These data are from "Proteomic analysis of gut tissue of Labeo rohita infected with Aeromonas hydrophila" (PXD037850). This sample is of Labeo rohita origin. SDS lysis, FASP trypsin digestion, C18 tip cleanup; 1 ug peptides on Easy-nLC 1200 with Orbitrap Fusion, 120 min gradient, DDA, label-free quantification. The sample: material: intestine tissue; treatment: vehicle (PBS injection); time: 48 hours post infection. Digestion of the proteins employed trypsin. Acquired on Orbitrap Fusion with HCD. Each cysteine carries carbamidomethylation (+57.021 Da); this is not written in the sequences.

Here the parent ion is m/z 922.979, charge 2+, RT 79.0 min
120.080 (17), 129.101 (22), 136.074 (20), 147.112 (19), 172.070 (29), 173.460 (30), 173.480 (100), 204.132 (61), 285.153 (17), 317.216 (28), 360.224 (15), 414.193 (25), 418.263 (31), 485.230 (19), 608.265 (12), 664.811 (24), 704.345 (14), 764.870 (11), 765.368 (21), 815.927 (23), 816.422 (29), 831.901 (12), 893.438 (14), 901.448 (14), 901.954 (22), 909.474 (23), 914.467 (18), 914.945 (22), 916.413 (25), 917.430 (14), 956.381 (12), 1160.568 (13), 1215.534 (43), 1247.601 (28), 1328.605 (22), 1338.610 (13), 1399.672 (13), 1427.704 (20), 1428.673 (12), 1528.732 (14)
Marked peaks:
147.11,y1
204.13,y2
317.22,y3
418.26,y4
815.93,y14(2+)
704.35,b5
1215.53,b10
608.27,b10(2+)
664.81,b11(2+)
1528.73,b13
764.87,b13(2+)
129.10,y1-H2O
914.47,parent-NH3(2+)
120.08,imm F
816.42,y14(2+)+i
Proposed sequence: VDFWRPDSPDLVTIGK
P(correct): 0.99
Lower-ranked matches: none
Molecular formula: C85H129N21O25
Theoretical neutral mass: 1843.9468 Da
Intensity explained: 40%
Bonds covered: 8 of 15
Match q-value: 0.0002